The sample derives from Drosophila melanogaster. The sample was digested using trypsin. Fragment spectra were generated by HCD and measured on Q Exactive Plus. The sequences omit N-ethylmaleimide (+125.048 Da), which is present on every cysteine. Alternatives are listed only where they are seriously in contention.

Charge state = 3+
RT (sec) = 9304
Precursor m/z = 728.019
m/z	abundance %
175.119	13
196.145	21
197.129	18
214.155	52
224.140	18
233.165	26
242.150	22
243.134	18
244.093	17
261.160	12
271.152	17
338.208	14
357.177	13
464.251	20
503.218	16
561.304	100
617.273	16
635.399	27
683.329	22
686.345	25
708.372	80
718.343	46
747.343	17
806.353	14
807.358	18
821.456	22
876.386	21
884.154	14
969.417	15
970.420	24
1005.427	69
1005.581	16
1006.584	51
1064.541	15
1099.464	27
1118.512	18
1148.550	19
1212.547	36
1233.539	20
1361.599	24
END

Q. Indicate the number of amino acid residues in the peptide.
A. Residue count: 18.

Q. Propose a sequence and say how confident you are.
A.
1) NRPYTDEELDQIFPPGYK | 99%

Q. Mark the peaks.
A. 214.155 -> internal QI-CO; 233.165 -> internal IF-CO; 242.150 -> internal QI; 243.134 -> internal EL; 244.093 -> internal DQ; 261.160 -> internal IF; 271.152 -> b2; 357.177 -> internal LDQ; 464.251 -> y4; 503.218 -> b8²⁺; 561.304 -> y5; 617.273 -> b10²⁺; 708.372 -> y6; 747.343 -> b6; 821.456 -> y7; 876.386 -> b7; 1005.427 -> b8; 1064.541 -> y9; 1118.512 -> b9; 1233.539 -> b10; 1361.599 -> b11

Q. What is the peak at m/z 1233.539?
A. The peak at m/z 1233.539 is assigned to b10, which represents the first 10 residues (NRPYTDEELD), charge 1+.

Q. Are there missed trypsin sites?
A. No missed cleavages.

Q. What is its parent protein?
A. Splicing factor 3B subunit 1 (Sf3b1, Q9VPR5), residues 430 to 447; it is shared, with other genes numbering 1.

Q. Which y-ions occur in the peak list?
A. y4, y5, y6, y7 and y9.